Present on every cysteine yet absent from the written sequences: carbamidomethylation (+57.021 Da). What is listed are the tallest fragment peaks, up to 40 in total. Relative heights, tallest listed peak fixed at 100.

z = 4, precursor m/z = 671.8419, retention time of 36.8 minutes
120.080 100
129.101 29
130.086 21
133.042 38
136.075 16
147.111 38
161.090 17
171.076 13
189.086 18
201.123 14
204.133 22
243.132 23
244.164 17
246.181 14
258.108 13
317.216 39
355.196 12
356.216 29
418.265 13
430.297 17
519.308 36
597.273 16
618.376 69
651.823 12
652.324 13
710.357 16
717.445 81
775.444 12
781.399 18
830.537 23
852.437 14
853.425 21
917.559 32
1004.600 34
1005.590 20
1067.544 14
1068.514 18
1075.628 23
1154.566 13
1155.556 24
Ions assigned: {"147.111": "y1", "246.181": "y2", "418.265": "y4", "519.308": "y5", "618.376": "y6", "717.445": "y7", "830.537": "y8", "917.559": "y9", "1004.600": "y10", "1075.628": "y11", "651.823": "b11++", "129.101": "y1-H2O", "130.086": "y1-NH3", "201.123": "y4-NH3++", "120.080": "immonium F", "133.042": "immonium C(cam)", "652.324": "b11++ isotope"}
Possible identities:
* QCRRTGTLQSNFCASSLVVTATVK (prob. 0.90)
Modifications: only the fixed ones
Molecular formula: C111H190N36O37S2
Calculated mass: 2683.3534 Da
Precursor mass error: -5.5 ppm
Protein match: Procollagen C-endopeptidase enhancer 1 (PCOLCE, Q15113)
Taxon: Homo sapiens

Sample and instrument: Organism: Homo sapiens. Protease for the digest: trypsin. Note that fragmentation was by HCD.